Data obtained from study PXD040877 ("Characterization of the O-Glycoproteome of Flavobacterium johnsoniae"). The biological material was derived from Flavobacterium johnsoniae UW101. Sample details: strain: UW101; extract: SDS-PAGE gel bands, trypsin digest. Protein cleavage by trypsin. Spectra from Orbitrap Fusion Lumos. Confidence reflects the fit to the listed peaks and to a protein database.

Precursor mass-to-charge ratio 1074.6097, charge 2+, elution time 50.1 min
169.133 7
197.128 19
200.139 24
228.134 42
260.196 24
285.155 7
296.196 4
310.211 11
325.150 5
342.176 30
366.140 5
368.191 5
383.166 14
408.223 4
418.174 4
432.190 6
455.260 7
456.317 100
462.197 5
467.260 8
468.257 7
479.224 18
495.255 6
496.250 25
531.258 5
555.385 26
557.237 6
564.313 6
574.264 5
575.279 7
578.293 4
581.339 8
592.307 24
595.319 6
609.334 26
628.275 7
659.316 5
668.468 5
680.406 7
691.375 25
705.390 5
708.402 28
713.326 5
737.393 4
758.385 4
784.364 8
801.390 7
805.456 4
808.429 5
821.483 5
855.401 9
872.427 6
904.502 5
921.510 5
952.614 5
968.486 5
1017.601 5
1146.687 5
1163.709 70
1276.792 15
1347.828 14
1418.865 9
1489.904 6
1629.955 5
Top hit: NINLGM[+15.9949]AAALPNGNLIVPVIK [very high]
Modifications: oxidation on M6
Chemical formula: C96H166N26O27S
Calculated monoisotopic mass: 2147.2136 Da
Mass error: -4.1 ppm
Intensity explained: 73%
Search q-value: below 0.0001
Protein match: Dihydrolipoamide acetyltransferase component of pyruvate dehydrogenase complex (Fjoh_4988, A5F9X8)
Species: Flavobacterium johnsoniae
Precursor neutral mass: 2147.205 Da
Order taken from the database: N1-I2, G5-M6, P11-N12, G13-L15, P18-V19, I20-K21
Identified fragments:
169.133	internal-VP-CO
197.128	internal-VP
200.139	a2
228.134	b2
260.196	y2
285.155	internal-NLG
296.196	internal-VPV
310.211	internal-IVP
325.150	b3-NH3
342.176	b3
383.166	internal-PNGN
432.190	internal-NLGM[+15.9949]
455.260	b4
456.317	y4
495.255	b5-NH3
496.250	internal-PNGNL
555.385	y5
595.319	b6-CH4SO
609.334	internal-PNGNLI
659.316	b6
668.468	y6
713.326	b7-NH3
737.393	b8-CH4SO
784.364	b8-NH3
801.390	b8
808.429	b9-CH4SO
855.401	b9-NH3
872.427	b9
921.510	b10-CH4SO
952.614	y9
968.486	b10-NH3
1146.687	y11-NH3
1163.709	y11
1276.792	y12
1347.828	y13
1418.865	y14
1489.904	y15
1629.955	y17-CH4SO